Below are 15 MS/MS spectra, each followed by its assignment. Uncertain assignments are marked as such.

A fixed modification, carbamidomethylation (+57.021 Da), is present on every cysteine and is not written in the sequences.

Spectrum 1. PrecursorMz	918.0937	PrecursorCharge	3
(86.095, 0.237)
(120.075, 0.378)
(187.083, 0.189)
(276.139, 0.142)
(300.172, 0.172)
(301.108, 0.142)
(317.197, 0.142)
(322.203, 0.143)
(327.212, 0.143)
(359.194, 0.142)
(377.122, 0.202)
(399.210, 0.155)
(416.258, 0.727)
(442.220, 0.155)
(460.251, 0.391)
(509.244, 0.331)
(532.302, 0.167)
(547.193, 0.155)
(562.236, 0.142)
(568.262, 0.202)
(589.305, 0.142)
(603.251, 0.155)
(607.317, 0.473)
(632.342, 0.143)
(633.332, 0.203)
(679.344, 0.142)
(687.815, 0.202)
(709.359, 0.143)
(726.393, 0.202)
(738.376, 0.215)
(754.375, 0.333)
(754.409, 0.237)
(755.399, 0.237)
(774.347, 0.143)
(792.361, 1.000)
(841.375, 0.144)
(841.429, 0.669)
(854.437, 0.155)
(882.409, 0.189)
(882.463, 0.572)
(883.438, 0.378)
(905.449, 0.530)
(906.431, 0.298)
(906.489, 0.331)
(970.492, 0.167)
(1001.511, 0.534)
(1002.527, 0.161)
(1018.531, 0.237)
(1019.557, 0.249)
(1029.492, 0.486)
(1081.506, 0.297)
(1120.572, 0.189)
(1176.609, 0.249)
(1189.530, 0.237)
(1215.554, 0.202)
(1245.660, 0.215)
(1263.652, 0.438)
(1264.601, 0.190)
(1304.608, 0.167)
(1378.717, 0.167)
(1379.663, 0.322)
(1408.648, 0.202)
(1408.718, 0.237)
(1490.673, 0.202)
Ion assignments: 317.197 = y3 +AAR | 416.258 = y4 +V | 632.342 = y6 +TD | 792.361 = y7 +C | 905.449 = y8 +L | 1018.531 = y9 +L | 1176.609 = y11 +GT | 1263.652 = y12 +S | 460.251 = b4 | 607.317 = b5 +F | 754.375 = b6 +F | 882.463 = b7 +Q | 1189.530 = b9 +FC | 687.815 = b11^2 +NA | 300.172 = y3-NH3 | 774.347 = y7-H2O | 1001.511 = y9-NH3 | 589.305 = b5-H2O | 726.393 = a6 | 359.194 = internal SGTL | 86.095 = imm. L/I
Candidate: RTTTFFQFCNADSGTLLCTDVAAR
Match probability: 99%
Theoretical neutral mass: 2751.2745 Da; Matched intensity: 43%; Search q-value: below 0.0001; Precursor neutral mass: 2751.259 Da

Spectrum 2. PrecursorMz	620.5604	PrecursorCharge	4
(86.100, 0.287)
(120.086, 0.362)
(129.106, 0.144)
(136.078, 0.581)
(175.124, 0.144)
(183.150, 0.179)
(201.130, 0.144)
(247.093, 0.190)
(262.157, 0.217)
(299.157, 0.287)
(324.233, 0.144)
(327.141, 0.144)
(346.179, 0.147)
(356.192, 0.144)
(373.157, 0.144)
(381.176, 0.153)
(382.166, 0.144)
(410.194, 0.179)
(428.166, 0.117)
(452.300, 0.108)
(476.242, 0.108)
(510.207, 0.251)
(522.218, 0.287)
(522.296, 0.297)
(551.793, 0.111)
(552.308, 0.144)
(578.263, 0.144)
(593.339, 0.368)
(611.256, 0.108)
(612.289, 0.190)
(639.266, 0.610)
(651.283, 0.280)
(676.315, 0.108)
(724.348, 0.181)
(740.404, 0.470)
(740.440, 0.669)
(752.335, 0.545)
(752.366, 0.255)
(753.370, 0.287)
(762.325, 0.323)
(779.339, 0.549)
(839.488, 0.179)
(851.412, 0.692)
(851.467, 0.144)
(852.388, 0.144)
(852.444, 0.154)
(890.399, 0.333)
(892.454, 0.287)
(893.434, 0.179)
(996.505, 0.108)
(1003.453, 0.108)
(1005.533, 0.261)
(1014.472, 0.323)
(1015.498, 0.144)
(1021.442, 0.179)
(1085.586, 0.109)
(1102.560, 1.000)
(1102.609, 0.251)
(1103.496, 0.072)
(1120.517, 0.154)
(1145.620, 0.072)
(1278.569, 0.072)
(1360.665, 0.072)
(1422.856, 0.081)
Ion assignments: 651.283 = y5 | 779.339 = y6 +Q | 1102.560 = y9 +PLI | 510.207 = b4 | 752.335 = b6 +EL | 851.412 = b7 +V | 1014.472 = b8 +Y | 1278.569 = b10 +YT | 724.348 = a6 | 136.078 = imm. Y
Candidate: HGWEELVYYTVPLIQEMESR
Match probability: 90%
Theoretical neutral mass: 2478.1889 Da; Matched intensity: 29%; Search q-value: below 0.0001; Precursor neutral mass: 2478.212 Da

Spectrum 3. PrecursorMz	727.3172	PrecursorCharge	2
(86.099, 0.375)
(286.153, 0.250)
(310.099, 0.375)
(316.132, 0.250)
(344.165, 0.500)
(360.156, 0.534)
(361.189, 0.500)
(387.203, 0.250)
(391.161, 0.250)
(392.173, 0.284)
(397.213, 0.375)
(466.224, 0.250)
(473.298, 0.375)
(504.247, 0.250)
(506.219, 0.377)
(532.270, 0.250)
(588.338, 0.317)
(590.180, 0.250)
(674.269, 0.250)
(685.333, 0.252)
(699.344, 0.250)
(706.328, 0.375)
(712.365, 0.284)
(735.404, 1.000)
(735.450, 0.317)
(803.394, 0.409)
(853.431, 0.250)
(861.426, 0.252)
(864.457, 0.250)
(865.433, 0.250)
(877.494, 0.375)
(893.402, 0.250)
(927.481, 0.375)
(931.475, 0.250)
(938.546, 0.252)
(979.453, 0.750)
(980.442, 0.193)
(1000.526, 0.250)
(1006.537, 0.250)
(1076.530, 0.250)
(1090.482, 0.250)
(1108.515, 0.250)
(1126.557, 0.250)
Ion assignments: 504.247 = y5 | 865.433 = y8 +PTY | 980.442 = y9 +D
Candidate: ATDADDPTYGNSAR
Match probability: 60%
Precursor neutral mass: 1452.620 Da

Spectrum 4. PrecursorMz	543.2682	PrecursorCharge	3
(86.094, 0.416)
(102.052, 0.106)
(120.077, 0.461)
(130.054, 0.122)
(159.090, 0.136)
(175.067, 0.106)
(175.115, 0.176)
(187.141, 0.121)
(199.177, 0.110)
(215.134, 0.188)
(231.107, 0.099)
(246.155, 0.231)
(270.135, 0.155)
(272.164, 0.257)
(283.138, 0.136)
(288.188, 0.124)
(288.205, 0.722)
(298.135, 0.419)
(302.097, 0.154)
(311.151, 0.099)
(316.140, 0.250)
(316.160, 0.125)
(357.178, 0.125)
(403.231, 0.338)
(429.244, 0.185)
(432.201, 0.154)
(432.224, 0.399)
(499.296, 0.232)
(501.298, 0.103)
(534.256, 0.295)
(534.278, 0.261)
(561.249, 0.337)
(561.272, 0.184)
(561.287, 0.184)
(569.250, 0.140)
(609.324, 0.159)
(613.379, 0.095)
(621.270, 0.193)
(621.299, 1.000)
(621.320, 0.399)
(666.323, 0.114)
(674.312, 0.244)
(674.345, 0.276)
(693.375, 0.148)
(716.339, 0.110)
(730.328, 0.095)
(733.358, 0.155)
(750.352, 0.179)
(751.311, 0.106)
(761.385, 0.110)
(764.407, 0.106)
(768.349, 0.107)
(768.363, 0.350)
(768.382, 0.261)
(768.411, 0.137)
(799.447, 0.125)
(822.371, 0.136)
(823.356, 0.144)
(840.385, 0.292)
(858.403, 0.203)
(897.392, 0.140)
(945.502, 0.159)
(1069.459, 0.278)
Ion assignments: 175.115 = y1 +R | 246.155 = y2 +A | 432.224 = y4 +GE | 561.272 = y5 +E | 674.345 = y6 +L | 945.502 = y9 +SAI | 840.385 = b8 | 621.320 = y12-H2O^2 | 822.371 = b8-H2O | 823.356 = b8-NH3 | 283.138 = a2 | 86.094 = imm. L/I
Candidate: FYGNSLSAILEGEAR via the M+1 peak
Match probability: 80%
Precursor neutral mass: 1626.783 Da (M+1 peak)

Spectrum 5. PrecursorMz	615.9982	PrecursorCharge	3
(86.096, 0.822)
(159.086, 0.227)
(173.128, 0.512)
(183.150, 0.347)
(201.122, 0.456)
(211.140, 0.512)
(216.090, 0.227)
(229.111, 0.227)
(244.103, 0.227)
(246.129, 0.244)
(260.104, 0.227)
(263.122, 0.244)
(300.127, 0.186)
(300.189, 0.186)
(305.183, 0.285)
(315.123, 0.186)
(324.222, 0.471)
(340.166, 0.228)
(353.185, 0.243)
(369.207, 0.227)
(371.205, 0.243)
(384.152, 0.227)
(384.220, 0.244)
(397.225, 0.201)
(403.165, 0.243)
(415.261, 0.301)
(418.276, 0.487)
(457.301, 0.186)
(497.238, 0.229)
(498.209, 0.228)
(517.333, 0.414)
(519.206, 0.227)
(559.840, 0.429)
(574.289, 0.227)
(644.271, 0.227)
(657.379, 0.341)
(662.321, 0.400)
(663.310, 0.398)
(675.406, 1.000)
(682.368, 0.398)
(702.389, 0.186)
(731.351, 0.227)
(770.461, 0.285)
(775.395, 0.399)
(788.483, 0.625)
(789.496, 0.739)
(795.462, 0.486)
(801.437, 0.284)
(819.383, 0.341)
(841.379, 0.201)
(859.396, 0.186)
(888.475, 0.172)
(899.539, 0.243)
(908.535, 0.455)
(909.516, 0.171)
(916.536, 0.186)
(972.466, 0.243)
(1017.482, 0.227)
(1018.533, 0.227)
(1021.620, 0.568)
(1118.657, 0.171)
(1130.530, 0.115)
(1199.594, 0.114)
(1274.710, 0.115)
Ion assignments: 305.183 = y3 +TGK | 517.333 = y5 +VL | 675.406 = y7 +GT | 788.483 = y8 +I | 916.536 = y9 +Q | 201.122 = b2 +SI | 300.189 = b3 +V | 657.379 = y7-H2O | 770.461 = y8-H2O | 173.128 = a2 | 403.165 = internal CLE | 86.096 = imm. L/I
Candidate: SIVCLEDLQIGTVLTGK
Match probability: 90%
Theoretical neutral mass: 1844.9918 Da; Matched intensity: 27%; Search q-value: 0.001; Precursor neutral mass: 1844.973 Da

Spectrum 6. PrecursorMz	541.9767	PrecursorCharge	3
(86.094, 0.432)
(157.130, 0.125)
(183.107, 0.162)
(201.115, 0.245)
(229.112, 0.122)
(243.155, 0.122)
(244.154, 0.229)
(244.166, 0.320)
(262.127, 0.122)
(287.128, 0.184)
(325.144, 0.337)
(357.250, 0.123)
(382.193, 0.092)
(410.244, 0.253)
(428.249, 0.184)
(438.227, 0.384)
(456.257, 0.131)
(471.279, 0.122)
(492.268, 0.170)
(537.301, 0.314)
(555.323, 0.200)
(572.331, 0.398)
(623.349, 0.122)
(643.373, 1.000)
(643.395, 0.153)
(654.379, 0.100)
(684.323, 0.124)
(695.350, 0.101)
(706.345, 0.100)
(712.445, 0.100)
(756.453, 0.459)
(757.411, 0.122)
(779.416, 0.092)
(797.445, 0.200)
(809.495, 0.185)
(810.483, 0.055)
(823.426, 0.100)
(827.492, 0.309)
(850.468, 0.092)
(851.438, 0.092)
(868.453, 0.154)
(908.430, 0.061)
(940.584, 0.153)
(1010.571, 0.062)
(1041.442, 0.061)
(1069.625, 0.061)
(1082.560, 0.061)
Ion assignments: 244.166 = y2 +PK | 357.250 = y3 +I | 572.331 = y5 +TN | 643.373 = y6 +A | 756.453 = y7 +L | 827.492 = y8 +A | 940.584 = y9 +L | 1069.625 = y10 +E | 555.323 = b5 | 797.445 = b7 +EL | 809.495 = y8-H2O | 810.483 = y8-NH3 | 438.227 = b4-H2O | 537.301 = b5-H2O | 779.416 = b7-H2O | 850.468 = b8-H2O | 851.438 = b8-NH3 | 86.094 = imm. L/I
Candidate: EVNLVELALATNIPK
Match probability: 99%
Theoretical neutral mass: 1622.9243 Da; Matched intensity: 55%; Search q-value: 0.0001; Precursor neutral mass: 1622.908 Da

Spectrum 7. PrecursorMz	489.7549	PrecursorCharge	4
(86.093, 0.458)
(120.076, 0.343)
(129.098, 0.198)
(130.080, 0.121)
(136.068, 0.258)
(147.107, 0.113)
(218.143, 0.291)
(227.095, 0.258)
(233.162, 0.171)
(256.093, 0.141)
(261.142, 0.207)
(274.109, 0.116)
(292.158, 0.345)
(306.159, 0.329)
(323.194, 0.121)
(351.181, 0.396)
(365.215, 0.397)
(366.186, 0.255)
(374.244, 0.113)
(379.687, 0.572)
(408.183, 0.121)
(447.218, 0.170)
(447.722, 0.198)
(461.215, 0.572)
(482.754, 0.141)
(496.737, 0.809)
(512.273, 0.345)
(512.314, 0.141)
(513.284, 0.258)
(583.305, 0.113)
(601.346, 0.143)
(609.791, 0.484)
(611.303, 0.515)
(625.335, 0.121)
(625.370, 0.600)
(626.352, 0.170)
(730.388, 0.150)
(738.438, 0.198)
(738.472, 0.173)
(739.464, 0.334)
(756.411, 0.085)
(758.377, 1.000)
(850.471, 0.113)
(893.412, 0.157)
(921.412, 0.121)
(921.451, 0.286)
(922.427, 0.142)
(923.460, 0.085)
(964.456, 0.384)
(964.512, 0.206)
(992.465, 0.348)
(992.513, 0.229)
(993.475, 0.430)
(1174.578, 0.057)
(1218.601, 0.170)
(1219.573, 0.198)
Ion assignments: 893.412 = y8 | 447.218 = y8^2 | 992.465 = y9 +V | 496.737 = y9^2 | 758.377 = y14^2 | 1174.578 = y11-H2O | 86.093 = imm. L/I | 993.475 = y9 M+1
Candidate: RQRHSVSIVETNLGM[+15.9949]GR
Match probability: 60%
Precursor neutral mass: 1954.990 Da

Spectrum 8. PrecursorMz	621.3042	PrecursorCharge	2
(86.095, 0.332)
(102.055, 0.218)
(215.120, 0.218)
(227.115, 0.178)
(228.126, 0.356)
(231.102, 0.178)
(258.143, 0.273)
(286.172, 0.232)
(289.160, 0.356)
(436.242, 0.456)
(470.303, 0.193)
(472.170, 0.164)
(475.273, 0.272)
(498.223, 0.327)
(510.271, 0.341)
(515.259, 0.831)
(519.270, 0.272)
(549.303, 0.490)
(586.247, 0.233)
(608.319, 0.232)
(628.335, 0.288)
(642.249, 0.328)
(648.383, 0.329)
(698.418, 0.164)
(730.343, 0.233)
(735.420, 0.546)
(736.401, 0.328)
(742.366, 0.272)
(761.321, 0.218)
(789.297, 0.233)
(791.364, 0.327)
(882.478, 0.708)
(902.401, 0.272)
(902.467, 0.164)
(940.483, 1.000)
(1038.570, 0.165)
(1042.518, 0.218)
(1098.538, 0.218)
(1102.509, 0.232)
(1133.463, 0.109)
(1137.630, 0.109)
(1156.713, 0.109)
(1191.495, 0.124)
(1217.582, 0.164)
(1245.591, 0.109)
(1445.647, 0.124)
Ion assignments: 289.160 = y3 +GGR | 648.383 = y6 +VLF | 735.420 = y7 +S | 882.478 = y8 +F | 1042.518 = y9 +C | 86.095 = imm. L/I
Candidate: AGACFSVLFGGR
Match probability: 90%
Theoretical neutral mass: 1240.6023 Da; Matched intensity: 19%; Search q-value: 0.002; Precursor neutral mass: 1240.594 Da

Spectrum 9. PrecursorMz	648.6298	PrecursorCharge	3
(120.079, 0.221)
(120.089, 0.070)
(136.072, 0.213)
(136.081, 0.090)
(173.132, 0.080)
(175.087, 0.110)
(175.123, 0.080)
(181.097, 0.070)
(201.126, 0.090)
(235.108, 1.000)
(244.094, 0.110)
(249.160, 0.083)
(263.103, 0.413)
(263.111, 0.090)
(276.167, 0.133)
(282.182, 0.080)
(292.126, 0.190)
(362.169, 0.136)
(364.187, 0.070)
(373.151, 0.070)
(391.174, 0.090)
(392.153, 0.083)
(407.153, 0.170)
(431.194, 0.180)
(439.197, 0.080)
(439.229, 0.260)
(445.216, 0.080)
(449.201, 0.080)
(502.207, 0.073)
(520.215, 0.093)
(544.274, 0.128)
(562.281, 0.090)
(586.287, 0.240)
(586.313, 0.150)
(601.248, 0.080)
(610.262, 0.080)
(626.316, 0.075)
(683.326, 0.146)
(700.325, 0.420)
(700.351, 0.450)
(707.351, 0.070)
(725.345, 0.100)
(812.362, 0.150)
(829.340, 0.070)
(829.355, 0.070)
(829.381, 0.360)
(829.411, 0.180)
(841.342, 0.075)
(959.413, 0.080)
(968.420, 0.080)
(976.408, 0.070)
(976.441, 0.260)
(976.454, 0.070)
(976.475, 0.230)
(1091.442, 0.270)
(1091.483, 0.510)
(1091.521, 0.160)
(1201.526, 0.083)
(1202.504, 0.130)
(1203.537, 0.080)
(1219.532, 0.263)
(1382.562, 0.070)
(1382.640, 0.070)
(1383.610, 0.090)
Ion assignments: 276.167 = y2 +TR | 439.229 = y3 +Y | 586.287 = y4 +F | 700.351 = y5 +N | 829.381 = y6 +E | 976.454 = y7 +F | 1091.483 = y8 +D | 1219.532 = y9 +Q | 610.262 = y9^2 | 263.103 = b2 +DF | 362.169 = b3 +V | 449.201 = b4 +S | 562.281 = b5 +L | 725.345 = b6 +Y | 968.420 = b8 +QD | 683.326 = y5-NH3 | 812.362 = y6-NH3 | 959.413 = y7-NH3 | 1201.526 = y9-H2O | 1202.504 = y9-NH3 | 431.194 = b4-H2O | 544.274 = b5-H2O | 707.351 = b6-H2O | 235.108 = a2 | 292.126 = internal YQ | 364.187 = internal SLY | 407.153 = internal YQD | 120.079 = imm. F
Candidate: DFVSLYQDFENFYTR
Match probability: 99%
Theoretical neutral mass: 1942.8737 Da; Matched intensity: 59%; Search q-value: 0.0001; Precursor neutral mass: 1942.868 Da

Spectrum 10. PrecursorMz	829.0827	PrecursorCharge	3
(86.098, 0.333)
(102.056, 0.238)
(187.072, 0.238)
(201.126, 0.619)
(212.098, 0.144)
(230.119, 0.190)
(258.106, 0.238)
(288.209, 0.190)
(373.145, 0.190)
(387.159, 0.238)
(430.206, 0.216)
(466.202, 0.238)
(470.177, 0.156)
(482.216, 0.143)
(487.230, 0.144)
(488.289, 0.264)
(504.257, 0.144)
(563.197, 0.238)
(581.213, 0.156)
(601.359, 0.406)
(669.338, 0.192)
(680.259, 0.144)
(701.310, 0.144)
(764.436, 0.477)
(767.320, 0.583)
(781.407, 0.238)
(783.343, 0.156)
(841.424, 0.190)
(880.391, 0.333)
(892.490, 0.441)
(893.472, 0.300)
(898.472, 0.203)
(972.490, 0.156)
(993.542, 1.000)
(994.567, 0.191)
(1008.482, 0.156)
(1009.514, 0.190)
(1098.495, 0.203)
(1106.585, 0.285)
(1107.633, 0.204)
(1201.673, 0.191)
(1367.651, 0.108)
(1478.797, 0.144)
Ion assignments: 488.289 = y4 | 601.359 = y5 +L | 764.436 = y6 +Y | 892.490 = y7 +Q | 993.542 = y8 +T | 767.320 = b8 | 880.391 = b9 +I | 1008.482 = b10 +Q | 1201.673 = y10-H2O | 466.202 = b5-H2O | 581.213 = b6-H2O | 102.056 = a1 | 187.072 = internal GE | 86.098 = imm. L/I
Candidate: EPGEADPAIQEELITQYLAELR
Match probability: 90%
Theoretical neutral mass: 2484.2384 Da; Matched intensity: 46%; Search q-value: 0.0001; Precursor neutral mass: 2484.226 Da

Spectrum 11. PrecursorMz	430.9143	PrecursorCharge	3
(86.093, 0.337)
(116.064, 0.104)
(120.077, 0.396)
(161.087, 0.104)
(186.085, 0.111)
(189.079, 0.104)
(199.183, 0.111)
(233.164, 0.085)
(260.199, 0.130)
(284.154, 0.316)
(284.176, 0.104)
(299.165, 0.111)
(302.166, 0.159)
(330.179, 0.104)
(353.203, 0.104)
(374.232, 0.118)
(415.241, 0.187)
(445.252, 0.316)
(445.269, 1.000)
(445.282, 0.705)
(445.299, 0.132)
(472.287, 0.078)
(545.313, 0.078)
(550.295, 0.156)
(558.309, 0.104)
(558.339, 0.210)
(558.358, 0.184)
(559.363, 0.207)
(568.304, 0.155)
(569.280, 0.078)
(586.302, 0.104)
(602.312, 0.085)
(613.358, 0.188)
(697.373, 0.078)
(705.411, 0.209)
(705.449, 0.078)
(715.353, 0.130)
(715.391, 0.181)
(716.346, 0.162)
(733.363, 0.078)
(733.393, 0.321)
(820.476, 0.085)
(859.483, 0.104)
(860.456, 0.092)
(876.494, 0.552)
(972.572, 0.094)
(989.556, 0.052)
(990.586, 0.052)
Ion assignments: 260.199 = y2 +LK | 445.282 = y4 +AN | 558.358 = y5 +I | 876.494 = y8 +GNF | 302.166 = b3 +STI | 733.393 = b7 | 859.483 = y8-NH3 | 568.304 = b6-H2O | 715.391 = b7-H2O
Candidate: STIIGNFIANLK
Match probability: 90%
Theoretical neutral mass: 1289.7343 Da; Matched intensity: 29%; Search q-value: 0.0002; Precursor neutral mass: 1289.721 Da

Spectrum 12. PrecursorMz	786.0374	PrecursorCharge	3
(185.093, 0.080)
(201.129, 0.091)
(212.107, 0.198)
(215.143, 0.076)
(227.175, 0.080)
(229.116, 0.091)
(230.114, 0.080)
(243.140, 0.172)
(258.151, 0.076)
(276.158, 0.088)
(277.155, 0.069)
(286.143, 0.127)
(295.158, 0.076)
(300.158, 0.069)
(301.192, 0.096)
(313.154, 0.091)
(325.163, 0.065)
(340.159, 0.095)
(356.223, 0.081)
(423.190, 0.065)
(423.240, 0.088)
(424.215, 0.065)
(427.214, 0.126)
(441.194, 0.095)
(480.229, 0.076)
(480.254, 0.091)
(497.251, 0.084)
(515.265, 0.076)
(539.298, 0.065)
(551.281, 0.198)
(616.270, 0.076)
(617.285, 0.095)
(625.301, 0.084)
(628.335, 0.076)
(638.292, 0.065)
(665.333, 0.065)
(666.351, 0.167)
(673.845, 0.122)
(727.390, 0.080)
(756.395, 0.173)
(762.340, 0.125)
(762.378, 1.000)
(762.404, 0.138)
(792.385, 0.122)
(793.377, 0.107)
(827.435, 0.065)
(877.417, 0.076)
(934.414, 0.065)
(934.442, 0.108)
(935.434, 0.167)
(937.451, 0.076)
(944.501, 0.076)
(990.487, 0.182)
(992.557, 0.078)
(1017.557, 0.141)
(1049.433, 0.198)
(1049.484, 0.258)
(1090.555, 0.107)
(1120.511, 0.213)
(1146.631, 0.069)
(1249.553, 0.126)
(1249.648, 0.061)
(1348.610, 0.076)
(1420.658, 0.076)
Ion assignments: 276.158 = y2 +EK | 480.254 = y4 +GF | 551.281 = y5 +A | 665.333 = y6 +N | 762.378 = y7 +P | 877.417 = y8 +D | 934.414 = y9 +G | 1049.433 = y10 +D | 1120.511 = y11 +A | 1249.553 = y12 +E | 1348.610 = y13 +V | 230.114 = b3 +GAT | 937.451 = b10 | 258.151 = y2-H2O | 616.270 = y12-H2O^2 | 212.107 = b3-H2O | 340.159 = b5-H2O | 756.395 = b9-H2O | 990.487 = b11-H2O | 277.155 = internal IY | 300.158 = internal AVE
Candidate: GATGATTTIYAVEADGDPNAGFEK
Match probability: 99%
Theoretical neutral mass: 2355.0866 Da; Matched intensity: 44%; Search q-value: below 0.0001; Precursor neutral mass: 2355.090 Da

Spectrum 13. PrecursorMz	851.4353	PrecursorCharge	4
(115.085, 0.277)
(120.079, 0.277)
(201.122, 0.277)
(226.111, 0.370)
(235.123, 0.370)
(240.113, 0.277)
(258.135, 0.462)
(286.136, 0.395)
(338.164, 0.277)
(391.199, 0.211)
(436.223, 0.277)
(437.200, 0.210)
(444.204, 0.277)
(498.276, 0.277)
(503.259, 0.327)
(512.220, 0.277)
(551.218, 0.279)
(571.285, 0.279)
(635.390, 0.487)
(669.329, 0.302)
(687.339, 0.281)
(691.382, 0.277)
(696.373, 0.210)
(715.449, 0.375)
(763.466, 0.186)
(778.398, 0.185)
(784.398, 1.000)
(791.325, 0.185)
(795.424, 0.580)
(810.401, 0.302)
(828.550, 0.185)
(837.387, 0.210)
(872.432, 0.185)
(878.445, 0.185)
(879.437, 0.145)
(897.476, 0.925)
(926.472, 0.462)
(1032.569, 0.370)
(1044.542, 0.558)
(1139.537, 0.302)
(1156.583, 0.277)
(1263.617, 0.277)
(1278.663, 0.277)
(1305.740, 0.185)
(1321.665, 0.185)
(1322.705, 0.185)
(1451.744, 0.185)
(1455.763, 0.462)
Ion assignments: 635.390 = y5 | 795.424 = y6 +C | 926.472 = y7 +M | 784.398 = b7 | 897.476 = b8 +L | 1044.542 = b9 +F | 778.398 = y6-NH3 | 1321.665 = y11-H2O | 391.199 = internal YLN | 687.339 = internal PQYLNA | 120.079 = imm. F
Candidate: GRDNIIDLFLYQPQYLNAIQTMCPHILR
Match probability: 60%
Precursor neutral mass: 3401.712 Da

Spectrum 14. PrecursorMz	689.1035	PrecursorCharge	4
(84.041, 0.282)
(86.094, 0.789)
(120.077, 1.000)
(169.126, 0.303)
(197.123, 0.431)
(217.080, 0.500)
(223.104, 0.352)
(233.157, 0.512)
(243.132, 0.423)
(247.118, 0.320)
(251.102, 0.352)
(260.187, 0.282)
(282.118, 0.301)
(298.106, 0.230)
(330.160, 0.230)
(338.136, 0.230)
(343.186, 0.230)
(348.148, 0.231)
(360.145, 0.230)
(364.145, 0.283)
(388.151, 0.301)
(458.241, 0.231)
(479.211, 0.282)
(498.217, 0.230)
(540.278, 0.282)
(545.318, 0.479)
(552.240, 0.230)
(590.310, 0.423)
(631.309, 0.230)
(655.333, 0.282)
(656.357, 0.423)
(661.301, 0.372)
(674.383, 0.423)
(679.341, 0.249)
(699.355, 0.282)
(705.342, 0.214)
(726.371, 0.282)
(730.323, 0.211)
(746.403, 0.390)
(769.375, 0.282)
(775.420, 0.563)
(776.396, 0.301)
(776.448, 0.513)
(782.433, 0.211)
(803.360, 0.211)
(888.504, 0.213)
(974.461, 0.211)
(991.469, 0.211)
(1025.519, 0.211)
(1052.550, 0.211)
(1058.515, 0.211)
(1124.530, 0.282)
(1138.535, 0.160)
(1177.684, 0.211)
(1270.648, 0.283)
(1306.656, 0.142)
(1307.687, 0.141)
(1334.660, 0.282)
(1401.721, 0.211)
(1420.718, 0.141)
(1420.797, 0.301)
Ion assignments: 674.383 = y6 | 775.420 = y7 +T | 888.504 = y8 +L | 1306.656 = y12 | 590.310 = b5 | 991.469 = b9 | 1138.535 = b10 +F | 1334.660 = b12 +PV | 656.357 = y6-H2O | 1401.721 = y13-H2O | 974.461 = b9-NH3 | 86.094 = imm. L/I
Candidate: IFTDLQSEGFPVIETSTLTEEGVIK
Match probability: 90%
Theoretical neutral mass: 2752.4059 Da; Matched intensity: 22%; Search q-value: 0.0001; Precursor neutral mass: 2752.385 Da

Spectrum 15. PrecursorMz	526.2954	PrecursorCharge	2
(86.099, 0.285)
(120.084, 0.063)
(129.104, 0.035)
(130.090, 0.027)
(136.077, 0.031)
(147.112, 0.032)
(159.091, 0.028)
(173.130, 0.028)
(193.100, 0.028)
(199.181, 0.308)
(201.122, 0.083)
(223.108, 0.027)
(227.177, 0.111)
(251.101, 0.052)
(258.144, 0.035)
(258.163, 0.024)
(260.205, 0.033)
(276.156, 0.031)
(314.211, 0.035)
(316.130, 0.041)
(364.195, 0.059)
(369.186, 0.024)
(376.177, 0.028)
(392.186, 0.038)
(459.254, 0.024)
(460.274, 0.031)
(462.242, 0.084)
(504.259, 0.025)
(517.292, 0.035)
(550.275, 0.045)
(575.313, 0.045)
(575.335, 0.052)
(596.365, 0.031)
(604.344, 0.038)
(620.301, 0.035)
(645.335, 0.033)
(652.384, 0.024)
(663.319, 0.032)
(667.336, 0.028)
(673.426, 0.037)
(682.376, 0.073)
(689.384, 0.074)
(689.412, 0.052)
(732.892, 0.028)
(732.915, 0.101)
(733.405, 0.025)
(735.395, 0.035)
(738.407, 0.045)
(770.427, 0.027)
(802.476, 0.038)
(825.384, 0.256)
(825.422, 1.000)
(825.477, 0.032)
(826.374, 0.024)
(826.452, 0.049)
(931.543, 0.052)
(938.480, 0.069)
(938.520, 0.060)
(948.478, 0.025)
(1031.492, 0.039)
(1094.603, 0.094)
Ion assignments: 147.112 = y1 +K | 276.156 = y2 +E | 462.242 = y3 +W | 575.313 = y4 +L | 825.422 = y6 +SY | 938.480 = y7 +I | 227.177 = b2 +II | 314.211 = b3 +S | 129.104 = y1-H2O | 258.144 = y2-H2O | 459.254 = b4-H2O | 199.181 = a2 | 517.292 = prec-H2O^2 | 173.130 = internal IS-CO | 201.122 = internal IS | 316.130 = internal WE | 86.099 = imm. L/I | 136.077 = imm. Y | 159.091 = imm. W
Candidate: IISYLWEK
Match probability: 99%
Theoretical neutral mass: 1050.5750 Da; Matched intensity: 55%; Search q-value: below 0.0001; Precursor neutral mass: 1050.576 Da

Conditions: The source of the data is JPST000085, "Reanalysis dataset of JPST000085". Species of origin: Homo sapiens. Deep single-shot proteome profiling of a human induced pluripotent stem cell line using a two-meter monolithic silica C18 capillary column without prefractionation. There are no experimental groups; runs appear to be repeated analyses of three samples. Cleaved with trypsin. MS/MS acquired on TripleTOF 5600.